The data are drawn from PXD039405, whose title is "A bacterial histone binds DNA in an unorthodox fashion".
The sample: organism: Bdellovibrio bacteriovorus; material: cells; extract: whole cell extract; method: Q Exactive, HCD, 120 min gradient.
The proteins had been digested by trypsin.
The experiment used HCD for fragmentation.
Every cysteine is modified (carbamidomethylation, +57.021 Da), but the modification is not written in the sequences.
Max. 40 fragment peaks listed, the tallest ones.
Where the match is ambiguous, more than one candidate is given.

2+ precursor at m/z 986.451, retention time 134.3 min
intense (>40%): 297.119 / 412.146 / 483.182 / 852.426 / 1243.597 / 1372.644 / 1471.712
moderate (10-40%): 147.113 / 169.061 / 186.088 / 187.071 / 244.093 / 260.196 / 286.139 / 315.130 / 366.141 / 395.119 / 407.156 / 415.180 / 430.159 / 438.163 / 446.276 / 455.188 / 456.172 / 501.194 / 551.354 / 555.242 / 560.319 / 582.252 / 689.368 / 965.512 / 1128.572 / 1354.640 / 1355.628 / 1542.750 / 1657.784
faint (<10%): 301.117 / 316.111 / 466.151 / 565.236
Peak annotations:
mz,ion
147.113,y(1) +K
260.196,y(2) +I
446.276,y(3) +W
560.319,y(4) +N
689.368,y(5) +E
852.426,y(6) +Y
965.512,y(7) +I
1128.572,y(8) +Y
1243.597,y(9) +D
1372.644,y(10) +E
1471.712,y(11) +V
1542.750,y(12) +A
1657.784,y(13) +D
187.071,b(2) +EG
315.130,b(3) +Q
430.159,b(4) +D
501.194,b(5) +A
1354.640,y(10)-18
1355.628,y(10)-17
169.061,b(2)-18
297.119,b(3)-18
412.146,b(4)-18
483.182,b(5)-18
582.252,b(6)-18
186.088,internal GQ
244.093,internal QD
286.139,internal DAV
301.117,internal GQD
407.156,internal YEN
415.180,internal DAVE
555.242,internal DYIY
Match: EGQDAVEDYIYENWIK
Estimated confidence: 99%
Modifications: none; Elemental formula: C89H126N20O31; Calculated monoisotopic mass: 1970.8898 Da; Share of listed intensity explained: 89%; Bonds covered: 14 of 15; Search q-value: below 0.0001; From protein: Probable GTP-binding protein EngB (engB, Q6MPP2); Residues: 184-199; Organism: Bdellovibrio bacteriovorus